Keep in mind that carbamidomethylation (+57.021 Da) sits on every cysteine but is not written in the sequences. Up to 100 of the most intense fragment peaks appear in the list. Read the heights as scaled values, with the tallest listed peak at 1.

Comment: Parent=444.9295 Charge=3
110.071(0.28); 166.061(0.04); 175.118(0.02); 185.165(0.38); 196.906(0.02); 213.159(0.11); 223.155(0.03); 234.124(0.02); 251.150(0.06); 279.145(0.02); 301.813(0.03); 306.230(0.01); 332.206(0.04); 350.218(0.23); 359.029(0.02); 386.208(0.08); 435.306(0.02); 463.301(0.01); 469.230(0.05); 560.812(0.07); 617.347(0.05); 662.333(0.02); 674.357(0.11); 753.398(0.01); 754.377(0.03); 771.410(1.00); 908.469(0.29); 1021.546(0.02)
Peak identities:
110.071	Imm-H
175.118	y1+
185.165	a2+
213.159	b2+
223.155	internal IH-CO
251.150	internal IH
350.218	internal VIH
386.208	y7++
463.301	internal IVIH
560.812	y10++
674.357	y6+
753.398	y7-H2O+
754.377	y7-NH3+
771.410	y7+
908.469	y8+
1021.546	y9+
Best candidate: VIVIHPGSQNLR
Chance of being right: 0.99
Modifications: none
Formula: C59H101N19O16
Calculated monoisotopic mass: 1331.7674 Da
Error: -0.5 ppm
Backbone bonds with an ion: 6 of 11
Protein: Actin-related protein 8 (SMACR_07086, A0A8S8ZLG7)
Residues: 105-116
Residues the ladder does not order: V1-I2, G7-L11

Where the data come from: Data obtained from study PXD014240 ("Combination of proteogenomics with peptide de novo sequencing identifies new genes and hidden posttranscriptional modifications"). The specimen is from Sordaria macrospora. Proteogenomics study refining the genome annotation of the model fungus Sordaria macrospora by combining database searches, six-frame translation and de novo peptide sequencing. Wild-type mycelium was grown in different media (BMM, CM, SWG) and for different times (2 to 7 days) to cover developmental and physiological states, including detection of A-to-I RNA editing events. Proteins were cut into peptides with trypsin.